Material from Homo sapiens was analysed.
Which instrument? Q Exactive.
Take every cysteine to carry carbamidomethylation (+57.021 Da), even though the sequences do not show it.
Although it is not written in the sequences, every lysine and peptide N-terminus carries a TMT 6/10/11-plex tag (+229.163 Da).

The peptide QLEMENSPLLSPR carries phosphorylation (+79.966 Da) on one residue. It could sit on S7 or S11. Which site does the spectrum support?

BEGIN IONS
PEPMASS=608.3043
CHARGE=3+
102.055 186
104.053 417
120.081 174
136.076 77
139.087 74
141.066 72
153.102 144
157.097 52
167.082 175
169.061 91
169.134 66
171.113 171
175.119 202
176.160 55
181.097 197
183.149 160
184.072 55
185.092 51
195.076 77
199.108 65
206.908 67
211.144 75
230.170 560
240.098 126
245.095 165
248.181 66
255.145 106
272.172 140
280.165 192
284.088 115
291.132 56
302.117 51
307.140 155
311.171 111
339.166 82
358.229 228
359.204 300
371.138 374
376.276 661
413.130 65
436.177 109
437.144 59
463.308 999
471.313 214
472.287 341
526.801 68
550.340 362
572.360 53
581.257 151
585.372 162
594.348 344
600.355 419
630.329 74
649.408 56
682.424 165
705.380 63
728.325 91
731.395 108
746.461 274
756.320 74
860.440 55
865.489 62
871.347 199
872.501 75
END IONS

The modification sits at S7, so the peptide is QLEMENS(ph)PLLSPR. What is seen for y3 at 359.204, y4 at 472.287 and y6 at 682.424 fits S7 and does not fit S11.

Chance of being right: 99%
Peak annotations: immonium E (102.055) | immonium M (104.053) | y1 (175.119) | tag ion (230.170) | y2-NH3 (255.145) | y2 (272.172) | b1 (358.229) | y3 (359.204) | b2 (471.313) | y4 (472.287) | a3 (572.360) | y5 (585.372) | b3 (600.355) | y6 (682.424) | b4 (731.395) | b5 (860.440) | y8-H3PO4 (865.489)